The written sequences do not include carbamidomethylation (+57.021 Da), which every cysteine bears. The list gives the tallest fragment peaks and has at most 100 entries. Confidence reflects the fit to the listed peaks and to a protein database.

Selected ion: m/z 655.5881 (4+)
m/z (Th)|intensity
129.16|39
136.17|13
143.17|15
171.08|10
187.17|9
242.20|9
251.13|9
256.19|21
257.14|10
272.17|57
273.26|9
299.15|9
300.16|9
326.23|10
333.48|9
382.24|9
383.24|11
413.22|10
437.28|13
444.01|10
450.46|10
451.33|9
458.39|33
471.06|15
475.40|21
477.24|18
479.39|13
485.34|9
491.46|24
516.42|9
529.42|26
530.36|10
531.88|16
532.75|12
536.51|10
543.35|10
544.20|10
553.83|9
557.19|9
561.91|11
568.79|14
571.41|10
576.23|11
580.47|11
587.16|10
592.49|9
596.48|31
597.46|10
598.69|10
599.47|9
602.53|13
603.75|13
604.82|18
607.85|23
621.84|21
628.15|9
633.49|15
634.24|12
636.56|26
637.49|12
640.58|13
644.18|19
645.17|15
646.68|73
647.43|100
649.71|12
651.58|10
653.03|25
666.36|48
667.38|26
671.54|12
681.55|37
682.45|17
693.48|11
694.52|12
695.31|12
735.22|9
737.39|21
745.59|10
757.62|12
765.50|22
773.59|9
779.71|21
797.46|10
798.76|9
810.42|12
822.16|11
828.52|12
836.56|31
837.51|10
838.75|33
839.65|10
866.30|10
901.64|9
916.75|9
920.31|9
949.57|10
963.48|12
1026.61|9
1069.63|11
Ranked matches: {"(+43.01)-LKGHTNSYGEQGIELLAVHAGEPR": "65%", "other": "35%"}
Peaks accounted for: 129.16 a1, 136.17 immonium Y, 272.17 y2, 458.39 y4, 479.39 b4, 529.42 y5, 530.36 y5 iso1, 580.47 b5, 596.48 y11(2+), 653.03 y12(2+), 666.36 y6, 667.38 y6 iso1, 681.55 y13(2+), 694.52 b6, 745.59 y14(2+), 765.50 y7, 779.71 b14(2+), 836.56 y8, 837.51 y8 iso1, 838.75 y16(2+), 920.31 y17(2+), 949.57 y9

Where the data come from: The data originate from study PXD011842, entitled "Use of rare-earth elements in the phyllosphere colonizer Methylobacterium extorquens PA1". The sample was taken from Methylorubrum extorquens PA1. Recorded for this sample: strain: PA1; material: bacterial cells; setting: in planta (Arabidopsis thaliana phyllosphere). The digest was prepared with trypsin. The instrument in this experiment was Orbitrap Fusion; ions were fragmented by HCD. Fragment m/z values are accurate only to about 0.5.